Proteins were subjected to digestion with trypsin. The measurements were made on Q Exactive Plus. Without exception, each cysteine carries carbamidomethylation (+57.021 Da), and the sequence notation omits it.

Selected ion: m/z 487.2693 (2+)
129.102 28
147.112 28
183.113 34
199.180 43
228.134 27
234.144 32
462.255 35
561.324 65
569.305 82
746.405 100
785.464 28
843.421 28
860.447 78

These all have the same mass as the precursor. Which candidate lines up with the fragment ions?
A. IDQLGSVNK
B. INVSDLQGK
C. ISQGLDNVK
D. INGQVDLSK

INGQVDLSK, listed as D. Counting the matched b and y ions gives 2 for A, 4 for B, 2 for C and 7 for D.

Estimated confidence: very strong
Interpreted peaks: 129.102 = y1-18, 147.112 = y1, 228.134 = b2, 234.144 = y2, 462.255 = y4, 561.324 = y5, 746.405 = y7, 843.421 = y8-17, 860.447 = y8